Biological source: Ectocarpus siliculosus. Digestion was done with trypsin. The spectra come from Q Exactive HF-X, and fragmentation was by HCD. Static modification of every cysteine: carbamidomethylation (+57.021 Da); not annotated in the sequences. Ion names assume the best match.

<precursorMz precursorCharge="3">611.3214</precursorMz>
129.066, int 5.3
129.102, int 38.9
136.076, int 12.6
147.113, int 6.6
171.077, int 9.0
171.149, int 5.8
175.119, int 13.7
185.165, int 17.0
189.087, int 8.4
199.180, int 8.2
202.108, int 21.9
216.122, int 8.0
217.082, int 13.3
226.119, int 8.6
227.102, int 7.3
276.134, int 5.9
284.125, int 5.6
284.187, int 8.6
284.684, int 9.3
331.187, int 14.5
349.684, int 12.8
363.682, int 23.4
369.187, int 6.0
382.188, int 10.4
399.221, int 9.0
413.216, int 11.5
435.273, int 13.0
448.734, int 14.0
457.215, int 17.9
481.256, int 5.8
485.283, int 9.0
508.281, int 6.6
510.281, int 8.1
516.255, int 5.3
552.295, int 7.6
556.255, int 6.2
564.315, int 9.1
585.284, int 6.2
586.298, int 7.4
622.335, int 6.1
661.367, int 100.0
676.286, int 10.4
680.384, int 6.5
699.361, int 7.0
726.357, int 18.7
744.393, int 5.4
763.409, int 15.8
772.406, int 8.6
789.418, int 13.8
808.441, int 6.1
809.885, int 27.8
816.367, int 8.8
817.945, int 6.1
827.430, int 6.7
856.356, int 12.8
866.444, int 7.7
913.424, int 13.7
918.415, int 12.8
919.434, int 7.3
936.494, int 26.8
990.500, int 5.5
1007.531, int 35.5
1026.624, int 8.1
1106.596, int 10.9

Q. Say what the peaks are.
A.
175.119 y1
189.087 a2
217.082 b2
226.119 int(QP)
227.102 int(PE)
276.134 int(FQ)
331.187 y5^2
363.682 b6^2
382.188 int(PFH)
413.216 b7^2
435.273 y3
448.734 b8^2
481.256 int(PFHV)
510.281 int(KPFH)
552.295 int(PFHVA)
564.315 y4
586.298 b10^2
622.335 y10^2
661.367 y5
699.361 int(PFHVAF)
726.357 b6
744.393 y12^2
789.418 y6
808.441 y13^2
936.494 y7
990.500 y8-NH3
1007.531 y8
1106.596 y9

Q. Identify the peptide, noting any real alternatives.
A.
- TDKPFHVAFQPEFLR (0.99)

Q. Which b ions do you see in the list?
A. b2, b6, b7, b8 and b10.